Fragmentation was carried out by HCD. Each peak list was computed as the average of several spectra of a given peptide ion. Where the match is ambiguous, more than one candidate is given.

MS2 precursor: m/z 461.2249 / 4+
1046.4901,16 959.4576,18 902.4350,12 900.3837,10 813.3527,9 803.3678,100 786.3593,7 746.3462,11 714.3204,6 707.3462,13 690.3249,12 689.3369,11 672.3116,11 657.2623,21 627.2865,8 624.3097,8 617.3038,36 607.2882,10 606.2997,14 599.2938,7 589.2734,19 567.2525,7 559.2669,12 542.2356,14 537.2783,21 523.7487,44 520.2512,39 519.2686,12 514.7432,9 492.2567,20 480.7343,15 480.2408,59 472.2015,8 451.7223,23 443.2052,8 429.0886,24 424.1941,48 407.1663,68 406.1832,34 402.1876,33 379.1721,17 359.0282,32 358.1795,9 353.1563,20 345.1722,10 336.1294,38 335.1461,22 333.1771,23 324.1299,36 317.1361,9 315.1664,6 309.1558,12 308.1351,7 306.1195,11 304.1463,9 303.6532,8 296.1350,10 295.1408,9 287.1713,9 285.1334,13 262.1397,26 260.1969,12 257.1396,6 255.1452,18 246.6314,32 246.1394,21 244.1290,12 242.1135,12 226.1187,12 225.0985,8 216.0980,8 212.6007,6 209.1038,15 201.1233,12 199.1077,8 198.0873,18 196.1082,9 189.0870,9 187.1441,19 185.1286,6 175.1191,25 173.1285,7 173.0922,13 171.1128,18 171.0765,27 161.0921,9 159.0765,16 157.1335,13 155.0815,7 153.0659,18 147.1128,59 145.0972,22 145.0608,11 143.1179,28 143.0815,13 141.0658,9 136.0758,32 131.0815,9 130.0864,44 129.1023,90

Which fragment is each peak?
147.1128: y1 +K | 262.1397: y2 +D | 333.1771: y3 +A | 480.2408: y4 +F | 617.3038: y5 +H | 309.1558: y5^2 | 746.3462: y6 +E | 803.3678: y7 +G | 402.1876: y7^2 | 902.4350: y8 +V | 451.7223: y8^2 | 959.4576: y9 +G | 1046.4901: y10 +S | 523.7487: y10^2 | 559.2669: y11^2 +A | 216.0980: b2 +QS | 353.1563: b3 +H | 424.1941: b4 +A | 212.6007: b4^2 | 537.2783: b5 +I | 624.3097: b6 +S | 129.1023: y1-H2O | 130.0864: y1-NH3 | 244.1290: y2-H2O | 315.1664: y3-H2O | 599.2938: y5-H2O | 443.2052: y8-NH3^2 | 514.7432: y10-H2O^2 | 198.0873: b2-H2O | 335.1461: b3-H2O | 336.1294: b3-NH3 | 406.1832: b4-H2O | 407.1663: b4-NH3 | 519.2686: b5-H2O | 606.2997: b6-H2O | 607.2882: b6-NH3 | 303.6532: b6-H2O^2 | 304.1463: b6-NH3^2 | 707.3462: b7-H2O | 131.0815: int AS-CO | 141.0658: int AS-H2O | 145.0608: int SG | 145.0972: int TA-CO | 155.0815: int TA-H2O | 157.1335: int AI-CO | 159.0765: int AS | 161.0921: int ST-CO | 171.0765: int ST-H2O | 173.0922: int TA | 173.1285: int IS-CO | 185.1286: int AI | 189.0870: int ST | 201.1233: int IS | 209.1038: int HA | 225.0985: int SH | 257.1396: int HF-CO | 285.1334: int HF | 296.1350: int SHA | 306.1195: int GEH-H2O | 324.1299: int GEH

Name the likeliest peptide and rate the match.
QSHAISTASGVGEHFADK
Probability correct: 99%
Other contenders: none

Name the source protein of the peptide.
UDP-N-acetylmuramoyl-tripeptide--D-alanyl-D-alanine ligase (murF, P11880), residues 393 to 410.

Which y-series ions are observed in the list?
y1, y2, y3, y4, y5, y6, y7, y8, y9, y10 and y11.

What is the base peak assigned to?
The signal at m/z 803.3678 is annotated y7: the last 7 residues (GEHFADK), charge 1+.